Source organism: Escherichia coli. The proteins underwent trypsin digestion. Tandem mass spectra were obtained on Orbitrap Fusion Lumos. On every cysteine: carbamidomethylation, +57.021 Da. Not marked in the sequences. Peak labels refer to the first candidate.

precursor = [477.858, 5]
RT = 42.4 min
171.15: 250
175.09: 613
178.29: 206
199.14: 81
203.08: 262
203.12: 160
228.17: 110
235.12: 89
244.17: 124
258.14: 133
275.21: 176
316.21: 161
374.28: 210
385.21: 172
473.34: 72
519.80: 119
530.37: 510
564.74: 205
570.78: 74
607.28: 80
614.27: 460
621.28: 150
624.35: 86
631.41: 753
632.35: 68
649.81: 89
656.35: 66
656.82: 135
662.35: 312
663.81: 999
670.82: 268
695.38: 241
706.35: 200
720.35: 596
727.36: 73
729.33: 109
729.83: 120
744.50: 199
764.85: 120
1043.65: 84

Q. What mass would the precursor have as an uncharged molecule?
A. 2384.254 Da. Working: subtract the proton mass 1.00728 from the m/z, then multiply by 5.

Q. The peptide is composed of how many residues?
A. A total of 21 residues.

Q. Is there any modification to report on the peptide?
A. No.

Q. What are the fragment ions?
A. 275.21: y2 +KK | 374.28: y3 +V | 473.34: y4 +V | 530.37: y5 +G | 631.41: y6 +T | 316.21: y6++ | 744.50: y7 +I | 1043.65: y10 +GEI | 662.35: y17+++ | 695.38: y18+++ +V | 203.08: b2 +AM | 764.85: b13++ | 175.09: a2 | 171.15: VV-CO internal | 199.14: VV internal | 228.17: VK internal | 258.14: TGV internal

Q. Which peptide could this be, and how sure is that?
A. AMVVDQFREHEGEIITGVVKK
Estimated probability: 99%

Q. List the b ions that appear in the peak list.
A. b2 and b13.

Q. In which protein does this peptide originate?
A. Transcription termination/antitermination protein NusA (nusA, P0AFF8), residues 124 to 144.

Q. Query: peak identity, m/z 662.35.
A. The ion y17+++ accounts for m/z 662.35: the last 17 residues (DQFREHEGEIITGVVKK), charge 3+.